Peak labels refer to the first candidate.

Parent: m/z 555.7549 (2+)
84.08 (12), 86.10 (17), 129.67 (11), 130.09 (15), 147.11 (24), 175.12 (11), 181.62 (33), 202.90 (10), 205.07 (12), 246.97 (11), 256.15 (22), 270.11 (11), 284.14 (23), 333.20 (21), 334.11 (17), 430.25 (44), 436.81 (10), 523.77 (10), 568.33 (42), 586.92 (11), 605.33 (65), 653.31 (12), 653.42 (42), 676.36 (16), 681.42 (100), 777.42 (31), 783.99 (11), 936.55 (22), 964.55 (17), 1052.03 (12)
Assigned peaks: 605.33 -> y4, 777.42 -> y6, 334.11 -> b3, 676.36 -> y5, 205.07 -> b2, 270.11 -> b3-CH4SO, 175.12 -> y1
Putative peptide: M(ox)GETAPFWR (very strong, 99%)
Molecular formula: C50H71N13O14S; Mass error: -1.1 ppm; Share of listed intensity explained: 23%; Bond coverage: 5 of 8; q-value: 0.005; Order taken from the database: M1-G2, P6-W8

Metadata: The sample comes from Arabidopsis thaliana. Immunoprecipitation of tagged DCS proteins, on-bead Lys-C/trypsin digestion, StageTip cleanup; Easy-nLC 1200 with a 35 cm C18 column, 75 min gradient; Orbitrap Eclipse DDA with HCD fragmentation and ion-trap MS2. The sample: genotype: DCS1 overexpression (YFP tag); treatment: immunoprecipitation bait DCS1 (YFP tag). The proteins had been digested by trypsin. Acquired with HCD fragmentation.